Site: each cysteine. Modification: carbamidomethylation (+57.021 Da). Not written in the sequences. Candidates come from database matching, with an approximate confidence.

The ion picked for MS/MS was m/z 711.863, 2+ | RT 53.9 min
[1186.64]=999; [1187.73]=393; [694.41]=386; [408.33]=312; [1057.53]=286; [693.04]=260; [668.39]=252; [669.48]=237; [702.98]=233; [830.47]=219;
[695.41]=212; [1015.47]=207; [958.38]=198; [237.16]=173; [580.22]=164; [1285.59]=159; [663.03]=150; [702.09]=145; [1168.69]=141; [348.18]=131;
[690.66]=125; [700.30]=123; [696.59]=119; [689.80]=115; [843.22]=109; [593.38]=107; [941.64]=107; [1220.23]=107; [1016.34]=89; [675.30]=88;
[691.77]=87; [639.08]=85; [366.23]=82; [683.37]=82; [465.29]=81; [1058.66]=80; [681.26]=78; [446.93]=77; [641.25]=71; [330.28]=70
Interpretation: HVEVQLMGDGFGK(+6.02)
Probability: 0.90
Next best: none close
Chemical formula: C56[13C]6H97N17O19S | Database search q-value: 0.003 | Order not fixed by the main ion series: L6-K13
Ion assignments: 830.47 (y8), 958.38 (y9), 1057.53 (y10), 1186.64 (y11), 1285.59 (y12), 237.16 (b2), 366.23 (b3), 465.29 (b4), 593.38 (b5), 700.30 (y7-NH3), 348.18 (b3-H2O), 702.98 (prec-H2O++), 1058.66 (y10 M+1), 1187.73 (y11 M+1)

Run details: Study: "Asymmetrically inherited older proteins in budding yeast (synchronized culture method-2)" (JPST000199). The sample derives from Saccharomyces cerevisiae. Cleavage enzyme: trypsin. The instrument used was LTQ Orbitrap. Fragment m/z values are accurate only to about 0.5.